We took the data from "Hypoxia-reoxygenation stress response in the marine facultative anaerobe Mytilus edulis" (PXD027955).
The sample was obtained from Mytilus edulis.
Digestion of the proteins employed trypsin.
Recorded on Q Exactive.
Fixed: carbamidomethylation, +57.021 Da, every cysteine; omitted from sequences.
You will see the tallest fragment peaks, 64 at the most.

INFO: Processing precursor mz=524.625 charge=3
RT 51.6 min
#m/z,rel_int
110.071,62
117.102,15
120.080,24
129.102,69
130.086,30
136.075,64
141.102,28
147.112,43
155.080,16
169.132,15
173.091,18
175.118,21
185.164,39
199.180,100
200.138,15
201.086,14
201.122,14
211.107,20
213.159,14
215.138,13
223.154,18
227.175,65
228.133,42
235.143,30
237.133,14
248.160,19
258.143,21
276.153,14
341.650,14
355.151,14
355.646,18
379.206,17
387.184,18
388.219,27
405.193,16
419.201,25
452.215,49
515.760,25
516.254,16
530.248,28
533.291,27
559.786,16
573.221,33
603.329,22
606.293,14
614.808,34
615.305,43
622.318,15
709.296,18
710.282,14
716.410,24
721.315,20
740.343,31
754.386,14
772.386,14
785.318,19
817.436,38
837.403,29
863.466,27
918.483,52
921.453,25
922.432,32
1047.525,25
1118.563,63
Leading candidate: LLVQAETGNLKEEK
Confidence: 0.99
Share of listed intensity explained: 38%; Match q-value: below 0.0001; Measured neutral mass: 1570.853 Da
Peak assignments: y(1) +K (147.112) | y(2) +E (276.153) | y(3) +E (405.193) | y(4) +K (533.291) | y(7) +GNL (817.436) | y(8) +T (918.483) | y(9) +E (1047.525) | y(10) +A (1118.563) | y(10)(2+) (559.786) | b(2) +LL (227.175) | y(1)-H2O (129.102) | y(1)-NH3 (130.086) | y(2)-H2O (258.143) | y(3)-H2O (387.184) | y(11)-H2O(2+) (614.808) | y(11)-NH3(2+) (615.305) | a(2) (199.180)